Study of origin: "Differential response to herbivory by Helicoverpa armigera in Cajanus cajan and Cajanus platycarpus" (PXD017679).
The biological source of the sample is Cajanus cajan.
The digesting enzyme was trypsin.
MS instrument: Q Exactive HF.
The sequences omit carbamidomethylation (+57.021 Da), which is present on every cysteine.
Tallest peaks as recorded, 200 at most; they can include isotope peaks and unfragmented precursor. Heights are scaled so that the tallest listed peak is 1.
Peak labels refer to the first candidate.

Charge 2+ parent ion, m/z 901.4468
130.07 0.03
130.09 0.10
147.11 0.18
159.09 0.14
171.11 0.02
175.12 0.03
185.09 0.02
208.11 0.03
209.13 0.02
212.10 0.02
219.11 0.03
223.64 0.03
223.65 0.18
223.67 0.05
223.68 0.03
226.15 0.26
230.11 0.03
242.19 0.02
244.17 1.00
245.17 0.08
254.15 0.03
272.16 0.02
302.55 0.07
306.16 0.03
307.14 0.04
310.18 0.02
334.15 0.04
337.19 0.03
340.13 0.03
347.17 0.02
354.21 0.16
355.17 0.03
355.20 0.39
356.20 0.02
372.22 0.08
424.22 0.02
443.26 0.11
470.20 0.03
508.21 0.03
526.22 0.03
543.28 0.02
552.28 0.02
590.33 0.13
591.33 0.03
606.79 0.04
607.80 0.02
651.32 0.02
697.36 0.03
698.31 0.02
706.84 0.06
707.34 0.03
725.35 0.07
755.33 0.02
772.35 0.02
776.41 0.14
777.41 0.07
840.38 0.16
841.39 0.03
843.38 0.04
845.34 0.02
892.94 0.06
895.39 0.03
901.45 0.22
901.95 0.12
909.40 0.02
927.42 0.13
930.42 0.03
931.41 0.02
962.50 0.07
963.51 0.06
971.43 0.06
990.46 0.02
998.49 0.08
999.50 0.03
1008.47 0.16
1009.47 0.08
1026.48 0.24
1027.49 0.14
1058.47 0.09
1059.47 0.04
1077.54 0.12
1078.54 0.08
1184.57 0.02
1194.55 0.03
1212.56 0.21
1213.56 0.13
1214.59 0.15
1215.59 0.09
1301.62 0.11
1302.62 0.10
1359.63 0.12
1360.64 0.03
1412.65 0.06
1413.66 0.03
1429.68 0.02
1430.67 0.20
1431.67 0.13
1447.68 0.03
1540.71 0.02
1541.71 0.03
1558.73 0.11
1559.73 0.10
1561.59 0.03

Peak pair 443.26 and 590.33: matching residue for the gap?
A gap of 147.07 fits phenylalanine (F), residue mass 147.07.

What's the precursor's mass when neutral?
The neutral mass is 1800.879 Da, from (m/z − 1.00728) × 2.

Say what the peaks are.
- 130.09: y1-NH3
- 147.11: y1
- 159.09: immonium W
- 171.11: b2
- 212.10: internal TQ-H2O
- 219.11: internal FA
- 226.15: y2-H2O
- 230.11: internal TQ
- 244.17: y2
- 245.17: y2 isotope
- 254.15: b3-H2O
- 272.16: b3
- 306.16: internal WF-CO
- 334.15: internal WF
- 340.13: internal SHD
- 347.17: internal FAQ
- 354.21: y3-H2O
- 355.20: b4-H2O
- 356.20: b4-H2O isotope
- 372.22: y3
- 443.26: y4
- 590.33: y5
- 591.33: y5 isotope
- 606.79: b11 2+
- 607.80: y10 2+
- 651.32: y11 2+
- 697.36: a7
- 706.84: b13-H2O 2+
- 707.34: b13-H2O 2+ isotope
- 725.35: b7
- 776.41: y6
- 777.41: y6 isotope
- 840.38: b8
- 841.39: b8 isotope
- 892.94: precursor-NH3 2+
- 901.45: precursor 2+
- 901.95: precursor 2+ isotope
- 909.40: b9-H2O
- 927.42: b9
- 962.50: y8
- 963.51: y8 isotope
- 998.49: a10
- 999.50: a10 isotope
- 1008.47: b10-H2O
- 1009.47: b10-H2O isotope
- 1026.48: b10
- 1027.49: b10 isotope
- 1077.54: y9
- 1078.54: y9 isotope
- 1184.57: a11
- 1194.55: b11-H2O
- 1212.56: b11
- 1213.56: b11 isotope
- 1214.59: y10
- 1215.59: y10 isotope
- 1301.62: y11
- 1302.62: y11 isotope
- 1359.63: b12
- 1360.64: b12 isotope
- 1412.65: b13-H2O
- 1413.66: b13-H2O isotope
- 1429.68: y12
- 1430.67: b13
- 1431.67: b13 isotope
- 1540.71: b14-H2O
- 1541.71: b14-NH3
- 1558.73: b14
- 1559.73: b14 isotope

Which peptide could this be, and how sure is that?
LGTTQSHDSVWFAQPK - 0.99

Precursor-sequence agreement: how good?
Calculated m/z 901.4470 implies an error of -0.2 ppm.

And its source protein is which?
Small ribosomal subunit protein uS3c (rps3, A0A1D8DAV5), residues 13 to 28; it is shared, with other genes numbering 1.

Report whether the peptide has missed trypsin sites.
Count: 0.